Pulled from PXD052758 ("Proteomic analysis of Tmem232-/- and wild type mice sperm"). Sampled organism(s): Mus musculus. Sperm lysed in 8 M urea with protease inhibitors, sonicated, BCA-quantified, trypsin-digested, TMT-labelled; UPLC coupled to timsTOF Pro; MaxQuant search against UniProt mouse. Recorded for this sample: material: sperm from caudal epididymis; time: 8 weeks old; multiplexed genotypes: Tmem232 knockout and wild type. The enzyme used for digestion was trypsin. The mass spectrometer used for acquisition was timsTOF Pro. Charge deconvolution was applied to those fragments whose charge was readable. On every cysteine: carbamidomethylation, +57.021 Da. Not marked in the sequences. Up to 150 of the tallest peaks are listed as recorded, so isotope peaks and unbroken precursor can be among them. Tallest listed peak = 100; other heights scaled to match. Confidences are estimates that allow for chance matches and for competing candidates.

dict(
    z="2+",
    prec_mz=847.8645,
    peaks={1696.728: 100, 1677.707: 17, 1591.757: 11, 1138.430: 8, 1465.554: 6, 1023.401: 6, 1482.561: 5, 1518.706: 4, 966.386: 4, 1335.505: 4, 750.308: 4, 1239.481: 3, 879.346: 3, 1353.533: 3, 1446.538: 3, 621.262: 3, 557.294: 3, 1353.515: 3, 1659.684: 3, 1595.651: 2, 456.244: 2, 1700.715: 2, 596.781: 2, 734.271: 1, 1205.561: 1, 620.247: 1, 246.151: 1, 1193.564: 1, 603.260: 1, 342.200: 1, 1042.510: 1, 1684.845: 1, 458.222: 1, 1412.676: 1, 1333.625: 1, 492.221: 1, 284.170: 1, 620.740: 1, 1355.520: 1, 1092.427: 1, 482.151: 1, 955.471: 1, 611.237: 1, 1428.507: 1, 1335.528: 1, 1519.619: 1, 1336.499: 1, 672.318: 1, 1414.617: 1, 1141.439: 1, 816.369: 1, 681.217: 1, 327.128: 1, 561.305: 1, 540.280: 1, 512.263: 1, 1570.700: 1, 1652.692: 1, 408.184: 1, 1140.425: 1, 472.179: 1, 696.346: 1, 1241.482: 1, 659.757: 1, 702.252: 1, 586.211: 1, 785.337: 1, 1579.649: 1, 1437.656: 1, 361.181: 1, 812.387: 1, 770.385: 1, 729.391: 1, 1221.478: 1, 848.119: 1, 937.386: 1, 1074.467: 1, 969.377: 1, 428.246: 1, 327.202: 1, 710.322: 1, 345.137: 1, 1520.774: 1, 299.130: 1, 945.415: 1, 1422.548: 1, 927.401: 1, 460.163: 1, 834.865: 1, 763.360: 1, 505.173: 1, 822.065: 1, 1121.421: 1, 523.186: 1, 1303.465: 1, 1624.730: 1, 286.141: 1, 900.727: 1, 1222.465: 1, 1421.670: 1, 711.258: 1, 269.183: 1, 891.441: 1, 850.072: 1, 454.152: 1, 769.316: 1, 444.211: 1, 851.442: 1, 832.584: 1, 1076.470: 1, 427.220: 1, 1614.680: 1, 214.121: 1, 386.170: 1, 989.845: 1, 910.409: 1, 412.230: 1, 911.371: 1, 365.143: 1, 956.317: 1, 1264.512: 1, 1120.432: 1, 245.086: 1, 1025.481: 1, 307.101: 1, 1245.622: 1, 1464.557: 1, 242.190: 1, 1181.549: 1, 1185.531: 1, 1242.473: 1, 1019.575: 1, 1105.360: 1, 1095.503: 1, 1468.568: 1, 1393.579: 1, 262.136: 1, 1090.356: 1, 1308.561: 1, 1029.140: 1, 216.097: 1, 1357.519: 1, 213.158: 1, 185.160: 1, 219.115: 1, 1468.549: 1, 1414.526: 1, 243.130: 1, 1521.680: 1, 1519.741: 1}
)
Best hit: VIENTDGSEEEMDAR
Probability: 99%
Mods: none | Molecular formula: C66H107N19O31S | Precursor error: +2.6 ppm | Intensity explained: 27% | Cleavages seen: 13 of 14 | Protein match: Myosin-11 (Myh11, O08638) | Location: 1947-1961 | Residues whose order the peaks leave open: A14-R15
Fragment annotation:
1138.430,y10
1465.554,y13-NH3
1023.401,y9
1482.561,y13
966.386,y8
1335.505,y12-H2O
750.308,y6
1239.481,y11
879.346,y7
621.262,y5
557.294,b5
1353.515,y12
1595.651,y14
456.244,b4
620.247,y11++
246.151,y2
603.260,y5-H2O
342.200,b3
458.222,IENT internal
492.221,y4
611.237,y11-H2O++
1336.499,y12-H2O 13C
672.318,b6
816.369,b8
327.128,ENT-H2O internal
361.181,y3
1221.478,y11-H2O
1074.467,b10
428.246,a4
345.137,ENT internal
945.415,b9
927.401,b9-H2O
460.163,ENTD internal
1121.421,y10-NH3
1222.465,y11-NH3
1120.432,y10-H2O
1464.557,y13-H2O
213.158,b2